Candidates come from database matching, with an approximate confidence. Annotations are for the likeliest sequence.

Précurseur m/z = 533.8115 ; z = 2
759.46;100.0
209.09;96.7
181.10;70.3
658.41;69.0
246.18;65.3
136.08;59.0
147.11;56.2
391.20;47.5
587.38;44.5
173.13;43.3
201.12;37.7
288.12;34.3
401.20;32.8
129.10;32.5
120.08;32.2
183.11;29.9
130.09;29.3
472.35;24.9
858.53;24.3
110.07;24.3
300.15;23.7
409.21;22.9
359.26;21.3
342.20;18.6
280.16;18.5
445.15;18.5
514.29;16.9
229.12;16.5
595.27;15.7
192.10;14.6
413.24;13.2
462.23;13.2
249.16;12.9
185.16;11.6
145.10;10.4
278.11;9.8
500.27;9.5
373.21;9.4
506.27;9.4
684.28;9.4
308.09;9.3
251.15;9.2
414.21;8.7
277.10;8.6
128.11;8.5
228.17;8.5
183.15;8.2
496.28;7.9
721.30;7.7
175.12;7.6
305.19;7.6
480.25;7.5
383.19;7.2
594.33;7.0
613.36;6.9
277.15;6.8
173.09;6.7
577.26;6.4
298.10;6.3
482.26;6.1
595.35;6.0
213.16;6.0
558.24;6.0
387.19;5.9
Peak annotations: 147.11 is y1, 246.18 is y2, 359.26 is y3, 472.35 is y4, 587.38 is y5, 658.41 is y6, 759.46 is y7, 858.53 is y8, 209.09 is b2, 409.21 is b4, 480.25 is b5, 595.27 is b6, 129.10 is y1-H2O, 130.09 is y1-NH3, 228.17 is y2-H2O, 391.20 is b4-H2O, 462.23 is b5-H2O, 577.26 is b6-H2O, 181.10 is a2, 280.16 is a3, 145.10 is int(TA-CO), 173.09 is int(TA), 173.13 is int(VT-CO), 183.11 is int(VT-H2O), 185.16 is int(IV-CO), 201.12 is int(VT), 213.16 is int(IV), 229.12 is int(DL), 288.12 is int(TAD), 300.15 is int(ADL), 342.20 is int(DLI), 387.19 is int(VTAD), 401.20 is int(TADL), 413.24 is int(ADLI)
Sequence: (-17.03)-QPVTADLIVK [0.99]
Mods: cyclisation to pyroglutamate on the N-terminus | Monoisotopic mass: 1065.6070 Da | Precursor error: +1.3 ppm | Cleavages seen: 8 of 9 | Protein match: Carboxypeptidase B2 (CPB2, Q96IY4) | Location: 55-64 | Protein's organism: Homo sapiens | Measured neutral mass: 1065.608 Da | Stretches of unproven order: Q1-P2

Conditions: Organism(s): Homo sapiens. Fragmentation technique: HCD.